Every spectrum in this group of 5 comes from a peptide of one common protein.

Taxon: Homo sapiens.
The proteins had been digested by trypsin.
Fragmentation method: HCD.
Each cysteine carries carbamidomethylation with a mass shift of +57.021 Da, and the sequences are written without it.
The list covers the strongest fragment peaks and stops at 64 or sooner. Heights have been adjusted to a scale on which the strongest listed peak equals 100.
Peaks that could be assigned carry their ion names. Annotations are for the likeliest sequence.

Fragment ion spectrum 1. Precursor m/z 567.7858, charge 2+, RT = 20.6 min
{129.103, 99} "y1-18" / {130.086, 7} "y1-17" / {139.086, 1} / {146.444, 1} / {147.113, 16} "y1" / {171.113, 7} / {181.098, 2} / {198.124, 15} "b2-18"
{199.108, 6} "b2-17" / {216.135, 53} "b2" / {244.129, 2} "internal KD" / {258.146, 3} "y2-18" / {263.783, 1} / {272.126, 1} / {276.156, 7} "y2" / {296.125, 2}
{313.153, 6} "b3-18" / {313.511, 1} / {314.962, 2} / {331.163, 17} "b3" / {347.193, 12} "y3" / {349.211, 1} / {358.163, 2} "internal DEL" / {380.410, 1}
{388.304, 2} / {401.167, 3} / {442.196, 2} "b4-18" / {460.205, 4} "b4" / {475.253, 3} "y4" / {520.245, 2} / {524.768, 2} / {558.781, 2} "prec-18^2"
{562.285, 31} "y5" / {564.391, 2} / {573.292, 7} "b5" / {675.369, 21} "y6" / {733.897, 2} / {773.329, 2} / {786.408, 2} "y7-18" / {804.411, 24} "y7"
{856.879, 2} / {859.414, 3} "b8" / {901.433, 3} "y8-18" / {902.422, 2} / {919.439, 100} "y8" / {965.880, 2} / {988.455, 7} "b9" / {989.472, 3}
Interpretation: SKDELSQAEK
How sure: 99%

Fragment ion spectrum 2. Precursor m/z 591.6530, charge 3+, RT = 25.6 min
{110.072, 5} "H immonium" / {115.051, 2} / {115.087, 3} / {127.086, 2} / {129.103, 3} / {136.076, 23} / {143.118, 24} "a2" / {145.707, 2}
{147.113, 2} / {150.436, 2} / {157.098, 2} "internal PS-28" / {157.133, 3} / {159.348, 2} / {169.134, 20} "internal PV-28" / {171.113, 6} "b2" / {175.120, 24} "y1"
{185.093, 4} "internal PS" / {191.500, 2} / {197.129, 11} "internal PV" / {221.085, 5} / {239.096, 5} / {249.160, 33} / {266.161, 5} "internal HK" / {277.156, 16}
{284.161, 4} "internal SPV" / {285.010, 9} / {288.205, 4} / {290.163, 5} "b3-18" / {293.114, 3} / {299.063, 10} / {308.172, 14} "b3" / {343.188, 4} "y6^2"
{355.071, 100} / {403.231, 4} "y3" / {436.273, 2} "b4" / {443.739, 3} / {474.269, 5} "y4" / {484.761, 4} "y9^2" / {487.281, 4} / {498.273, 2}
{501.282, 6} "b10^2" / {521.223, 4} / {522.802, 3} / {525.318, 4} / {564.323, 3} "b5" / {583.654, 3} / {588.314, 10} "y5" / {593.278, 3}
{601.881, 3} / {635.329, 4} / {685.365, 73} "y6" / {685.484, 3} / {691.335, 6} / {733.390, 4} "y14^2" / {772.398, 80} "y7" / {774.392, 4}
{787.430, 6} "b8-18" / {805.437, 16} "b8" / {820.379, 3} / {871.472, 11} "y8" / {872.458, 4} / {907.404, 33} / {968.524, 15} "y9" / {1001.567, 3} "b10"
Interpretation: AVHKQGPSPVSPNALDR
How sure: 99%

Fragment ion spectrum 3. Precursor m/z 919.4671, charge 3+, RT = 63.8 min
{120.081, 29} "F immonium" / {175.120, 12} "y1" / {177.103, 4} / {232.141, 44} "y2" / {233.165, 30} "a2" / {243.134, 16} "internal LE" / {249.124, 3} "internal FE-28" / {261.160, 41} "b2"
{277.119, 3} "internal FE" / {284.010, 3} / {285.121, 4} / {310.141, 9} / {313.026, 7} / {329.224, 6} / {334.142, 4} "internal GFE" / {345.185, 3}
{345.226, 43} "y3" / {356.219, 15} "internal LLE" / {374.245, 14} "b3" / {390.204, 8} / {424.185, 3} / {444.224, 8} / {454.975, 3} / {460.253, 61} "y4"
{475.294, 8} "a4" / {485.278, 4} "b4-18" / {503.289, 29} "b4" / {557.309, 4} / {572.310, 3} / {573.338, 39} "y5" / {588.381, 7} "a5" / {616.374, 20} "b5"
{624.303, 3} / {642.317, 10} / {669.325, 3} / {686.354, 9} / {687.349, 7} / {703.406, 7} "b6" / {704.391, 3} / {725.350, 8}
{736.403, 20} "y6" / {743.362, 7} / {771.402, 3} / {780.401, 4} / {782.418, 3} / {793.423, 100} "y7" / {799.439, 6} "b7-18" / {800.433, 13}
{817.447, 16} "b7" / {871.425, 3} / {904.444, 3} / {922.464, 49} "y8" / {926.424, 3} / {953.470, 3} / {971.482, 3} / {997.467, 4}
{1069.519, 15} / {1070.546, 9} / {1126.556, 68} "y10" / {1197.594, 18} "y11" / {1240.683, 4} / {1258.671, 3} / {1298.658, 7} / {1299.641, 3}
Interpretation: FLLEISNPETLSNTAGFEGYIDLGR
How sure: 99%

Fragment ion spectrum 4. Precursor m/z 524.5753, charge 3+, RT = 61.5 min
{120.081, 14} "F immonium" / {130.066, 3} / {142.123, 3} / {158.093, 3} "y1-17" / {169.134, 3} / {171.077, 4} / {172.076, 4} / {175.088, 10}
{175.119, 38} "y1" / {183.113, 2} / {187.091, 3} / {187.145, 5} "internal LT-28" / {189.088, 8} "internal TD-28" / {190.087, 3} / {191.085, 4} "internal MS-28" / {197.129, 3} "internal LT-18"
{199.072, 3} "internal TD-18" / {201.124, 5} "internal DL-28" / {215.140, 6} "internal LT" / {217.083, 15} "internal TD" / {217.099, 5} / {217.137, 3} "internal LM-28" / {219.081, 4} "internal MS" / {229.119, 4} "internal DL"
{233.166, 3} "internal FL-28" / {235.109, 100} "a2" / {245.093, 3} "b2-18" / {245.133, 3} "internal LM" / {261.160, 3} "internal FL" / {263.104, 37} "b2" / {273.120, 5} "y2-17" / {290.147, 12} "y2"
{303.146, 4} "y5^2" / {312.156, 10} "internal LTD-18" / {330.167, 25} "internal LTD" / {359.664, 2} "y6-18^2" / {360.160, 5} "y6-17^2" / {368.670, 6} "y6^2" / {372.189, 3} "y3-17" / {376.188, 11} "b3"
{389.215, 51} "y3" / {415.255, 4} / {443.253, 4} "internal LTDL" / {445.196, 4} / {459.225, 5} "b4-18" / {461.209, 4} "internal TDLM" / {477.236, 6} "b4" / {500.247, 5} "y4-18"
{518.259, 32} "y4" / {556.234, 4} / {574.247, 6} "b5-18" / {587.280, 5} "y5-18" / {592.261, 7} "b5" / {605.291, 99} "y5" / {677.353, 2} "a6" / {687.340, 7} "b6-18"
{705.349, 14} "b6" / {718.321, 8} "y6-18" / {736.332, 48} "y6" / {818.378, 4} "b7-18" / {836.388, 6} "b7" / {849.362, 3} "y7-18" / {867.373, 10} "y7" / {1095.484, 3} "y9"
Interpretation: DFLTDLMMSEVDR
How sure: 99%

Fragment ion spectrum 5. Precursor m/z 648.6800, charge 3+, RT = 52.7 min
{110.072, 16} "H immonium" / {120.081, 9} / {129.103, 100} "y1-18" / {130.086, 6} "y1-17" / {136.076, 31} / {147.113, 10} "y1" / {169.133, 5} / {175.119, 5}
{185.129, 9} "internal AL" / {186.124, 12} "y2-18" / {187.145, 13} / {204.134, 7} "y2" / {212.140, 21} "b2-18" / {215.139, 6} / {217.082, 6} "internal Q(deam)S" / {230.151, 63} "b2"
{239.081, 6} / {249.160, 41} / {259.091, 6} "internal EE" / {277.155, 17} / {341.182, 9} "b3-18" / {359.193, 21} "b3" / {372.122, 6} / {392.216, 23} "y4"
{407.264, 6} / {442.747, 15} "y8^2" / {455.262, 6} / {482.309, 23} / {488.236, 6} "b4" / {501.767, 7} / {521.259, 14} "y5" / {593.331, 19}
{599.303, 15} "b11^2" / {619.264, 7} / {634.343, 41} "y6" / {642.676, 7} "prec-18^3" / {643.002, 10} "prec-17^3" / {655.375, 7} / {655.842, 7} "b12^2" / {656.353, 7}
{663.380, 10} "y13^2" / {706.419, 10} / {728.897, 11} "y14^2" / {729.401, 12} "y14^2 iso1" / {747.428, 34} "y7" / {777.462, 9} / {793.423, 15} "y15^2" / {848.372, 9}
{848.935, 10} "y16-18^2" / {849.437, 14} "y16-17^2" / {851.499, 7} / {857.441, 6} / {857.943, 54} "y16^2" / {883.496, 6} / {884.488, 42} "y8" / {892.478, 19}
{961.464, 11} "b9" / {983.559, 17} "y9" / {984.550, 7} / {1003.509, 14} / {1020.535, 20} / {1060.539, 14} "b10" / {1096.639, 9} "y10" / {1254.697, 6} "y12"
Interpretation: TKEEMASALVHILQ(deam)STGK
How sure: 90%

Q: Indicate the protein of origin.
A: Disabled homolog 2-interacting protein (DAB2IP, Q5VWQ8).

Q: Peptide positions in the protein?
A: TKEEMASALVHILQSTGK (371-388), DFLTDLMMSEVDR (391-403), FLLEISNPETLSNTAGFEGYIDLGR (591-615), AVHKQGPSPVSPNALDR (985-1001), SKDELSQAEK (1031-1040).

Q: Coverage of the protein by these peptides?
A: Coverage 7% (83/1189 residues).